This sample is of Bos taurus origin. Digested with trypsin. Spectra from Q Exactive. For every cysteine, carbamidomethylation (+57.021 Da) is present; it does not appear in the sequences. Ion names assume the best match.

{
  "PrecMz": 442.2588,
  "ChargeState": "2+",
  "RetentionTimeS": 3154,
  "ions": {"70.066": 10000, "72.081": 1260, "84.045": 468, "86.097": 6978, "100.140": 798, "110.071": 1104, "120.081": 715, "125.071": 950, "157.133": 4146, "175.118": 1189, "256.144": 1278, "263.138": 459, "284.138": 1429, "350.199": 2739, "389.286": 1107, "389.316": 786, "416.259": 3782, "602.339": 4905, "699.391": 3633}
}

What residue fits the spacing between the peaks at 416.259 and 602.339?
Gap: 186.080 | Match: tryptophan (W) | Residue mass: 186.079

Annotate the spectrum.
immonium P at 70.066 | immonium Q-NH3 at 84.045 | immonium L/I at 86.097 | a2 at 157.133 | y1 at 175.118 | int(PW-CO) at 256.144 | int(PW) at 284.138 | y5 2+ at 350.199 | y3 at 416.259 | y4 at 602.339 | y5 at 699.391

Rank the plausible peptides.
1. ALPWLQR, 0.98

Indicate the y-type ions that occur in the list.
y1, y3, y4 and y5.

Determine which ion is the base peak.
The signal at m/z 70.066 corresponds to immonium P, namely the immonium ion of proline.

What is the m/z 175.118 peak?
That's y1 at m/z 175.118, in other words the last residue (R), charge 1+.

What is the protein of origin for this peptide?
Transmembrane protein 179B (TMEM179B, A0AAA9TVU0), residues 2 to 8.